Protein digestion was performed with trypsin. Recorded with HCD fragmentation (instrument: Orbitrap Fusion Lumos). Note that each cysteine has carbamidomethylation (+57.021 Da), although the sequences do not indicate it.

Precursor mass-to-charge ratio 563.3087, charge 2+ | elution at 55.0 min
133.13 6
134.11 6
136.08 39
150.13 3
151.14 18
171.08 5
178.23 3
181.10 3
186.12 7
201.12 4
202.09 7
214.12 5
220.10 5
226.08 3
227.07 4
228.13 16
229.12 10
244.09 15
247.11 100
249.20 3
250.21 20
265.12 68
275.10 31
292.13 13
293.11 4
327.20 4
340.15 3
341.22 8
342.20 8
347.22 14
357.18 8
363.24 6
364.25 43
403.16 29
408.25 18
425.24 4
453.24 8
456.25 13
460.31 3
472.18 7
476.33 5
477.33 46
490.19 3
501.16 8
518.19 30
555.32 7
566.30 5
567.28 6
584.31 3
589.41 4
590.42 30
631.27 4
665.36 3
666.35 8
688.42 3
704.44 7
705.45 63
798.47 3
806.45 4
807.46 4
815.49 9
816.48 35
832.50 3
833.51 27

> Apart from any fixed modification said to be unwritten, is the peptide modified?
Yes, list a SILAC label on K9.

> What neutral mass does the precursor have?
1124.603 Da, where the mass equals 2 times (m/z − 1.00728).

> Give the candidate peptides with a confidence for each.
{"EYQDLLNVK(+4.03)": "high"}

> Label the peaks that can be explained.
y1-H2O	133.13
y1-NH3	134.11
imm Y	136.08
y1	151.14
internal NV-CO	186.12
internal DL-CO	201.12
internal NV	214.12
internal LN	228.13
internal DL	229.12
internal QD	244.09
y2	250.21
a2	265.12
b2-H2O	275.10
internal YQ	292.13
b2	293.11
internal LNV	327.20
internal LLN	341.22
internal DLL	342.20
y3-NH3	347.22
internal QDL	357.18
y3	364.25
b3-H2O	403.16
y7-H2O++	408.25
internal DLLN	456.25
y4-NH3	460.31
y4	477.33
b4-H2O	518.19
y5	590.42
b5-H2O	631.27
y6-NH3	688.42
y6	705.45
y7-H2O	815.49
y7-NH3	816.48
y7	833.51